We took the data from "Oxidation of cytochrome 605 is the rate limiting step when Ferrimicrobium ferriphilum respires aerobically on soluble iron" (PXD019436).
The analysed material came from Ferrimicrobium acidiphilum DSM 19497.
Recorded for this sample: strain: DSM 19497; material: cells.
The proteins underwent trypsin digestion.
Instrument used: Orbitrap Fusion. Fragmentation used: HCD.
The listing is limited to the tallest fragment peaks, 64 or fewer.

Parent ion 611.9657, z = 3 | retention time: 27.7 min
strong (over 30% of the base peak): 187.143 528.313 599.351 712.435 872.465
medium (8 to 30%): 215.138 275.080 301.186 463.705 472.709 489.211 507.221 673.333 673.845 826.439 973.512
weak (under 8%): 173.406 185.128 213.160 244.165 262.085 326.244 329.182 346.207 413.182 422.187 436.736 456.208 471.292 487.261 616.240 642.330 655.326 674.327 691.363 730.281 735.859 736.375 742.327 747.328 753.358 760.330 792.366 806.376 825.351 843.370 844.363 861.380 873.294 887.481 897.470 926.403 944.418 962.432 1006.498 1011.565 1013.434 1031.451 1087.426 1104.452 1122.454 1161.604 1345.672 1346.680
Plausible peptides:
1) TINC[+57.0215]PSSTTC[+57.0215]LAGGLGPK	very high
Calculated mass: 1832.8761 Da | Backbone bonds with an ion: 13 of 17 | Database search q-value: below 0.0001 | Protein match: Ycf48-like protein (hcf1361, A0A0D8FWB3) | Protein positions: 282-299 | Residues the ladder does not order: T1-I2, P5-S6, G14-L15, P17-K18
Annotated peaks: internal-LA = 185.128, a2 = 187.143, b2 = 215.138, y2 = 244.165, internal-TC[+57.0215] = 262.085, internal-NC[+57.0215] = 275.080, y3 = 301.186, b3 = 329.182, y9²⁺ = 436.736, y5 = 471.292, y10²⁺ = 487.261, b4 = 489.211, y6 = 528.313, y7 = 599.351, y8 = 712.435, b7-H2O = 742.327, y15²⁺ = 753.358, b7 = 760.330, b8-H2O = 843.370, b8 = 861.380, y9 = 872.465, b9-H2O = 944.418, b9 = 962.432, y10 = 973.512, b10-H2O = 1104.452, b10 = 1122.454, y12 = 1161.604, y14 = 1345.672, y14 13C = 1346.680